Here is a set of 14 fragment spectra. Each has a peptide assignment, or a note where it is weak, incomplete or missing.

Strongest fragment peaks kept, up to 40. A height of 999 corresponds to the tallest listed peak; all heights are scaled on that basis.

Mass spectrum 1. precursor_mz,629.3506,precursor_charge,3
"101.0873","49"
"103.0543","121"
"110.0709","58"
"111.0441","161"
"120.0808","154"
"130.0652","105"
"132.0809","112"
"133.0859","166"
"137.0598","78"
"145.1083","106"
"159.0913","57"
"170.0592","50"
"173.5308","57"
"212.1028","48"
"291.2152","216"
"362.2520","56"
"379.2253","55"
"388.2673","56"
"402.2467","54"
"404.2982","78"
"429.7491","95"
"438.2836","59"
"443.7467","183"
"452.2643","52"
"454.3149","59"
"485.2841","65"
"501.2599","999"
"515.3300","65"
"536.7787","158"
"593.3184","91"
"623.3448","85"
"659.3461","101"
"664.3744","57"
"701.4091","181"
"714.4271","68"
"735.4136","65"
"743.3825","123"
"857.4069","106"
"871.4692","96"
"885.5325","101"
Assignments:
m/z 515.3300: y4
m/z 701.4091: y5
m/z 885.5325: y7
m/z 379.2253: b5 2+
m/z 443.7467: b6 2+
m/z 501.2599: b7 2+
m/z 536.7787: b8 2+
m/z 593.3184: b9 2+
m/z 743.3825: b11 2+
m/z 623.3448: p-H2O 3+
m/z 402.2467: internal K[+144.1021]E
m/z 159.0913: immonium W
m/z 145.1083: whole tag
First choice: [+144.1021]-SVN[-17.0265]GK[+144.1021]EDAIWNLLR (70%)

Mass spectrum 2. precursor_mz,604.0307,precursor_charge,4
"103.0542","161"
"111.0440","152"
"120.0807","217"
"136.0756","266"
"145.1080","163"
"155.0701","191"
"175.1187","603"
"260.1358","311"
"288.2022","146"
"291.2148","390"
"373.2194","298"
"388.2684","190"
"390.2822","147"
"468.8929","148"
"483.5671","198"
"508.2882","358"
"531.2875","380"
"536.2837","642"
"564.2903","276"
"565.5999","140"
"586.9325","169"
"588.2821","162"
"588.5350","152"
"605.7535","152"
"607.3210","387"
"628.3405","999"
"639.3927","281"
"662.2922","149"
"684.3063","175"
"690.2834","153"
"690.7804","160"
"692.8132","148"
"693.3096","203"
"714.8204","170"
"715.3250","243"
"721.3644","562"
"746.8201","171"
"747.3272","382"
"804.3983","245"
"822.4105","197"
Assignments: none
First choice: not identified

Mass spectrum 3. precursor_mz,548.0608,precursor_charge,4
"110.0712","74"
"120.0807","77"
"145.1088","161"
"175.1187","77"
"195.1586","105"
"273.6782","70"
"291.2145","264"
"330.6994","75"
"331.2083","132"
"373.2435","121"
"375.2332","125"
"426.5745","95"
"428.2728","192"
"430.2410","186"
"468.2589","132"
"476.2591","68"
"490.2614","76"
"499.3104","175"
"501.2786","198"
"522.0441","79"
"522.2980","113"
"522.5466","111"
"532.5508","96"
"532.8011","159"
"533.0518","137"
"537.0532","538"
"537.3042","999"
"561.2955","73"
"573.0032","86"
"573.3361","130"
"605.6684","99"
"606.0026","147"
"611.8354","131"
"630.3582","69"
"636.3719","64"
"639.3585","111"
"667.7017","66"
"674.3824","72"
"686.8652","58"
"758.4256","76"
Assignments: none
First choice: no peptide assigned

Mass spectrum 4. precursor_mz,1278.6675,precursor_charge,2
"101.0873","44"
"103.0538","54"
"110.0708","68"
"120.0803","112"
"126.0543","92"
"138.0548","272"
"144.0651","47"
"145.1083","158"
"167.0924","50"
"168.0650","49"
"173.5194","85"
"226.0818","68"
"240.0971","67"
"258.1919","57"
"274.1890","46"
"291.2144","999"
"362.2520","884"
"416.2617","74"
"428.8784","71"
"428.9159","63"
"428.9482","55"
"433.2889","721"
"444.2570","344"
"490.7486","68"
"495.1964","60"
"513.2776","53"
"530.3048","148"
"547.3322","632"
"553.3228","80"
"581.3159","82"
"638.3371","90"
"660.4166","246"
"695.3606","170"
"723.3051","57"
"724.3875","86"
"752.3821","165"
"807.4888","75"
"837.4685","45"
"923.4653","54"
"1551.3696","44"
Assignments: none
First choice: no peptide assigned

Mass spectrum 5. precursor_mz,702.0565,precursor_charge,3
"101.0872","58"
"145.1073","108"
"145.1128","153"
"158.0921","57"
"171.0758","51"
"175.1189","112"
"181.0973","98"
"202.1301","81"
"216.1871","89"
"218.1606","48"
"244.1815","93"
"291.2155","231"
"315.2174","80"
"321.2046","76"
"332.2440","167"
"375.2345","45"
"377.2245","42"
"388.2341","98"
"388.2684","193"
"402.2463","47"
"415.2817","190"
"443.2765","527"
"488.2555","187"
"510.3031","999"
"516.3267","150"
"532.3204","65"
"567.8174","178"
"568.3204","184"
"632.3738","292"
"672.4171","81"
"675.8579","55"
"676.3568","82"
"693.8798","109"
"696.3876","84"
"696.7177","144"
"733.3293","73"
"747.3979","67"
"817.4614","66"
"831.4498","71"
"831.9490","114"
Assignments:
m/z 175.1189: y1
m/z 375.2345: y3
m/z 632.3738: y6
m/z 747.3979: y7
m/z 510.3031: y8 2+
m/z 567.8174: y9 2+
m/z 675.8579: y11 2+
m/z 831.4498: y14 2+
m/z 244.1815: b1
m/z 315.2174: b2
m/z 443.2765: b3
m/z 158.0921: y1-NH3
m/z 216.1871: a1
m/z 415.2817: a3
m/z 696.3876: p-NH3 3+
m/z 388.2341: internal N[+0.9840]K[+144.1021]
m/z 568.3204: y9 2+ isotope
m/z 676.3568: y11 2+ isotope
m/z 696.7177: p-NH3 3+ isotope
m/z 831.9490: y14 2+ isotope
First choice: [+144.1021]-VAQPTITDN[+0.9840]K[+144.1021]DGTVTVR (99%)

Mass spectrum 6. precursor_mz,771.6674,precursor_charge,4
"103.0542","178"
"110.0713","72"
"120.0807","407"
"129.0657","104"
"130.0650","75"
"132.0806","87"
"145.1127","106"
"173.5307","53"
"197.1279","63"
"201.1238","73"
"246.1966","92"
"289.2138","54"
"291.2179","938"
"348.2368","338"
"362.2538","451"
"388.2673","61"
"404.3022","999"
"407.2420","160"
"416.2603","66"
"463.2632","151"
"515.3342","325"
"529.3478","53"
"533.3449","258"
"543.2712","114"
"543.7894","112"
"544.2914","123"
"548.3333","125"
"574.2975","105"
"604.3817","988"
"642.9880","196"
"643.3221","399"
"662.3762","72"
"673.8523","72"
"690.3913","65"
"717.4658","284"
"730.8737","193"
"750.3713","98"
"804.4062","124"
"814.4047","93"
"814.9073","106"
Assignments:
m/z 291.2179: y1
m/z 404.3022: y2
m/z 533.3449: y3
m/z 604.3817: y4
m/z 717.4658: y5
m/z 407.2420: b5 2+
m/z 543.7894: b8 2+
m/z 750.3713: b11 2+
m/z 814.4047: b12 2+
m/z 543.2712: b12 3+
m/z 642.9880: b15 3+
m/z 515.3342: y3-H2O
m/z 110.0713: immonium H
m/z 120.0807: immonium F
m/z 544.2914: b8 2+ isotope
m/z 643.3221: b15 3+ isotope
m/z 814.9073: b12 2+ isotope
First choice: [+144.1021]-K[+144.1021]LEGD[-18.0106]ASDFHEQIADLQAQIAELK[+144.1021] (20%) or [+144.1021]-K[+144.1021]LE[-18.0106]GDASDFHEQIADLQAQIAELK[+144.1021] (15%)

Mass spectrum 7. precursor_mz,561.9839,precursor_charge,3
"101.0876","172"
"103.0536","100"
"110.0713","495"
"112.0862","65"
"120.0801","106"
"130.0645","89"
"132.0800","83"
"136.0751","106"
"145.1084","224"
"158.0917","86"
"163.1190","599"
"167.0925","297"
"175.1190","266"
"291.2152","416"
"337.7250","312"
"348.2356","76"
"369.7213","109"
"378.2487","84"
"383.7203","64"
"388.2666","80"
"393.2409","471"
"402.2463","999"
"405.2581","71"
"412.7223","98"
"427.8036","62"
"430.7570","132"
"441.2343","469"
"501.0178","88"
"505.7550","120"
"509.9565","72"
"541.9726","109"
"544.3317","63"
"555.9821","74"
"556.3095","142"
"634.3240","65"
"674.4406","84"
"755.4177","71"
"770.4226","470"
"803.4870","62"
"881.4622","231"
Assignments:
m/z 175.1190: y1
m/z 674.4406: y4
m/z 337.7250: y4 2+
m/z 803.4870: y5
m/z 402.2463: y5 2+
m/z 634.3240: y8 2+
m/z 383.7203: b3 2+
m/z 881.4622: b4
m/z 441.2343: b4 2+
m/z 505.7550: b5 2+
m/z 755.4177: b8 2+
m/z 158.0917: y1-NH3
m/z 544.3317: y3-NH3
m/z 393.2409: y5-H2O 2+
m/z 555.9821: p-H2O 3+
m/z 556.3095: p-NH3 3+
m/z 112.0862: immonium R-NH3
m/z 136.0751: immonium Y
m/z 145.1084: whole tag
First choice: [+144.1021]-K[+144.1021]YE[+57.0215]DEINK[+144.1021]R (60%)

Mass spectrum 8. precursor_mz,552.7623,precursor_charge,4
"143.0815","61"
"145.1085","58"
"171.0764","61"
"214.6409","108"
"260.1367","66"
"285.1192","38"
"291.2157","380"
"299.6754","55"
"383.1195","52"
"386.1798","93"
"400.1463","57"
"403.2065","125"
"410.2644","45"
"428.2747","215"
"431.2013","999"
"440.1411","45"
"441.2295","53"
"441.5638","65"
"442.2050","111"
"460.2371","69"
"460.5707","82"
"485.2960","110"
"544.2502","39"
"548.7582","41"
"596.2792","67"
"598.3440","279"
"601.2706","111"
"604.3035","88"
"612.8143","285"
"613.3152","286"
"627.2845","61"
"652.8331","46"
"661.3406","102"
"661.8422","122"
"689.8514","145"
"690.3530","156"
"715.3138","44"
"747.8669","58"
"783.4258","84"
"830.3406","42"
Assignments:
m/z 291.2157: y1
m/z 428.2747: y2
m/z 214.6409: y2 2+
m/z 485.2960: y3
m/z 598.3440: y4
m/z 299.6754: y4 2+
m/z 783.4258: y6
m/z 612.8143: y10 2+
m/z 661.3406: y11 2+
m/z 441.2295: y11 3+
m/z 689.8514: y12 2+
m/z 460.2371: y12 3+
m/z 260.1367: b1
m/z 431.2013: b3
m/z 544.2502: b4
m/z 601.2706: b5
m/z 715.3138: b6
m/z 830.3406: b7
m/z 410.2644: y2-H2O
m/z 604.3035: y10-NH3 2+
m/z 652.8331: y11-NH3 2+
m/z 403.2065: a3
m/z 143.0815: internal P[+15.9949]G-CO
m/z 171.0764: internal P[+15.9949]G
m/z 285.1192: internal GNP[+15.9949]
m/z 386.1798: internal GRDG
m/z 400.1463: internal P[+15.9949]GND
m/z 442.2050: internal P[+15.9949]GRD
m/z 596.2792: internal PP[+15.9949]GRDG
m/z 627.2845: internal P[+15.9949]GRDGQ
m/z 145.1085: whole tag
m/z 441.5638: y11 3+ isotope
m/z 460.5707: y12 3+ isotope
m/z 613.3152: y10 2+ isotope
m/z 661.8422: y11 2+ isotope
m/z 690.3530: y12 2+ isotope
First choice: [+144.1021]-DGNP[+15.9949]GNDGPP[+15.9949]GRDGQP[+15.9949]GHK[+144.1021] (75%)

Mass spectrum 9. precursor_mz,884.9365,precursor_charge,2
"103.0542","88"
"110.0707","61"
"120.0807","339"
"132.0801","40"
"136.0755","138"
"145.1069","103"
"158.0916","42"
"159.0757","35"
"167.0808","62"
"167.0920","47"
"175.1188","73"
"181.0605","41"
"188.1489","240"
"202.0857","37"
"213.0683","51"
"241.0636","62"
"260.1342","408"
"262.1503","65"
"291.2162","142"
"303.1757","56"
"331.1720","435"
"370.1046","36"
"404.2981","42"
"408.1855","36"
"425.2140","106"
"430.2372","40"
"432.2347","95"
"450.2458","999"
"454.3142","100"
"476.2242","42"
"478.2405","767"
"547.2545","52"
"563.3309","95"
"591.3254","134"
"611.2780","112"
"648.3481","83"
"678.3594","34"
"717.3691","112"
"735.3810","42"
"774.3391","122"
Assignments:
m/z 175.1188: y1
m/z 262.1503: y2
m/z 425.2140: y3
m/z 611.2780: y4
m/z 774.3391: y5
m/z 260.1342: b1
m/z 331.1720: b2
m/z 478.2405: b3
m/z 591.3254: b4
m/z 648.3481: b5
m/z 735.3810: b6
m/z 158.0916: y1-NH3
m/z 408.1855: y3-NH3
m/z 717.3691: b6-H2O
m/z 303.1757: a2
m/z 450.2458: a3
m/z 563.3309: a4
m/z 120.0807: immonium F
m/z 136.0755: immonium Y
First choice: [+144.1021]-DAFLGSFLYE[+57.0215]YSR (90%)

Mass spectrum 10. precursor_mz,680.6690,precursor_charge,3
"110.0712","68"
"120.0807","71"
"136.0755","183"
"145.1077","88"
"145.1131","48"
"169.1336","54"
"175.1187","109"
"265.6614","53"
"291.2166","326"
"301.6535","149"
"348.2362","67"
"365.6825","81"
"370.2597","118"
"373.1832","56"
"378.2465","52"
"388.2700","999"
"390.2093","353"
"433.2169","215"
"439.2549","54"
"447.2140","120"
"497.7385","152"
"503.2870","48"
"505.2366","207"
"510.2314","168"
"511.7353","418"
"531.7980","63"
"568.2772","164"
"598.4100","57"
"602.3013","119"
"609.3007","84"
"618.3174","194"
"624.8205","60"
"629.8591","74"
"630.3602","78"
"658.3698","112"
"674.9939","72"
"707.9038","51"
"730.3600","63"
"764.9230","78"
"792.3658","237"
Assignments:
m/z 175.1187: y1
m/z 390.2093: y3
m/z 505.2366: y4
m/z 618.3174: y5
m/z 792.3658: y6
m/z 602.3013: b4
m/z 301.6535: b4 2+
m/z 730.3600: b5
m/z 365.6825: b5 2+
m/z 447.2140: b6 2+
m/z 511.7353: b7 2+
m/z 568.2772: b8 2+
m/z 624.8205: b9 2+
m/z 373.1832: y3-NH3
m/z 674.9939: p-NH3 3+
m/z 136.0755: immonium Y
m/z 145.1077: whole tag
First choice: [+144.1021]-ADRDQYELLC[+71.0371]LDNTR (90%)

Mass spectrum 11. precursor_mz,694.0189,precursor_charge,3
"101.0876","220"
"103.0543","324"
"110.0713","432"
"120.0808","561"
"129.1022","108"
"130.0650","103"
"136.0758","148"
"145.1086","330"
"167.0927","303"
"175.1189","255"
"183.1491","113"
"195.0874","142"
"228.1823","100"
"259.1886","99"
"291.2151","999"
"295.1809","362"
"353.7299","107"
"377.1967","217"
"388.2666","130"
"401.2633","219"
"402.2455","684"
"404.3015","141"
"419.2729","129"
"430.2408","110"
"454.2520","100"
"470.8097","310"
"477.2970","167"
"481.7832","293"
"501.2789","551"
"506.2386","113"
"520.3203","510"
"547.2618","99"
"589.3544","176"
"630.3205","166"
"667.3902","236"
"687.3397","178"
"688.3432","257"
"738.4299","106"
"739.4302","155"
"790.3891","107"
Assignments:
m/z 175.1189: y1
m/z 377.1967: y3
m/z 506.2386: y4
m/z 790.3891: y11 2+
m/z 501.2789: b3
m/z 630.3205: b4
m/z 688.3432: p-NH3 3+
m/z 145.1086: whole tag
First choice: [+144.1021]-LQDEIQNMK[+144.1021]E[+57.0215]EMAR (15%) or [+144.1021]-LQDE[+57.0215]IQNMK[+144.1021]EEMAR (15%) or [+144.1021]-LQDEIQNM[+57.0215]K[+144.1021]EEMAR (10%)

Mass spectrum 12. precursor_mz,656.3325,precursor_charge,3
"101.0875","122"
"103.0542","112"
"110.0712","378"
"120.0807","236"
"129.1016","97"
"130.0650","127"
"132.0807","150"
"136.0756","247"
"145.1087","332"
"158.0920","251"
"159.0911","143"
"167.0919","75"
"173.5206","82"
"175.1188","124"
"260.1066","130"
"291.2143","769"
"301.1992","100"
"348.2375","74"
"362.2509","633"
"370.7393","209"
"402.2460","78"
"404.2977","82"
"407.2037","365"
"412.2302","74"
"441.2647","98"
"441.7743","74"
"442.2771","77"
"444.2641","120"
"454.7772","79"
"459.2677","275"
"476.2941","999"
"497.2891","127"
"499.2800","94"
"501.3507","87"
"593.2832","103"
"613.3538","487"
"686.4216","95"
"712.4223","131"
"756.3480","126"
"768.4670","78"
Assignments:
m/z 291.2143: y1
m/z 362.2509: y2
m/z 476.2941: y3
m/z 613.3538: y4
m/z 712.4223: y5
m/z 499.2800: y8 2+
m/z 407.2037: b2
m/z 593.2832: b3
m/z 756.3480: b4
m/z 459.2677: y3-NH3
m/z 412.2302: y6-H2O 2+
m/z 110.0712: immonium H
m/z 120.0807: immonium F
m/z 136.0756: immonium Y
m/z 159.0911: immonium W
m/z 145.1087: whole tag
First choice: [+144.1021]-FN[+0.9840]WYVDGVEVHNAK[+144.1021] (98%)

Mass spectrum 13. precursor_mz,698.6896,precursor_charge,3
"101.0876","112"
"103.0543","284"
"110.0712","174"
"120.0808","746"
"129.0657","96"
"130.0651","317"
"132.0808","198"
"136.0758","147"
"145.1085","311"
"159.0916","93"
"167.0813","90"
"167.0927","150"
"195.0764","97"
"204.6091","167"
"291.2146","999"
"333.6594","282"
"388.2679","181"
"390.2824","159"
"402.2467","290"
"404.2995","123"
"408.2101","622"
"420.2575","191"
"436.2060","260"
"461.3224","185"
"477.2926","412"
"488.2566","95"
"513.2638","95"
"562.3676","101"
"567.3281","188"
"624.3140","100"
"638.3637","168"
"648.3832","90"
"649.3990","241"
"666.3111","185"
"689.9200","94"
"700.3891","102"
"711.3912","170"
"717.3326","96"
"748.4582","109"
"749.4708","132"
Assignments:
m/z 291.2146: y1
m/z 420.2575: y2
m/z 567.3281: y3
m/z 638.3637: y4
m/z 436.2060: b3
m/z 402.2467: y2-H2O
m/z 666.3111: b5-H2O
m/z 333.6594: b5-H2O 2+
m/z 408.2101: a3
m/z 110.0712: immonium H
m/z 120.0808: immonium F
m/z 145.1085: whole tag
First choice: [+144.1021]-D[-18.0106]GHFTLFAPTNEAFEK[+144.1021] (40%)

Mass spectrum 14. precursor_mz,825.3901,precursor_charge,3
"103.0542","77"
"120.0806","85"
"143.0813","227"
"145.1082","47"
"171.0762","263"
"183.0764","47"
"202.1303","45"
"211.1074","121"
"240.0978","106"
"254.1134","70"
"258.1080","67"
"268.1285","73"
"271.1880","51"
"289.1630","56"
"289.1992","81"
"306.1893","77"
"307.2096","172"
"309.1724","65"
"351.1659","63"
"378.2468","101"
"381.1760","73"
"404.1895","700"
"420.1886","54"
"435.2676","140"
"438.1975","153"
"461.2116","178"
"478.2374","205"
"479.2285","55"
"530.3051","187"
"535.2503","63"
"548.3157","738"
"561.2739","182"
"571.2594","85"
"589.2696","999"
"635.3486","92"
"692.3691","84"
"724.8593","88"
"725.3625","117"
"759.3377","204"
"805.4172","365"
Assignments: none
First choice: unknown

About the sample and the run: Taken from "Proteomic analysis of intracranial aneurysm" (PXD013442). In terms of species, the sample is from Homo sapiens. Experimental condition: material: brain vessel tissue; groups in itraq mix: control and three intracranial aneurysm subgroups (pooled). Digestion of the proteins employed trypsin. The instrument in this experiment was LTQ Orbitrap; ions were fragmented by HCD.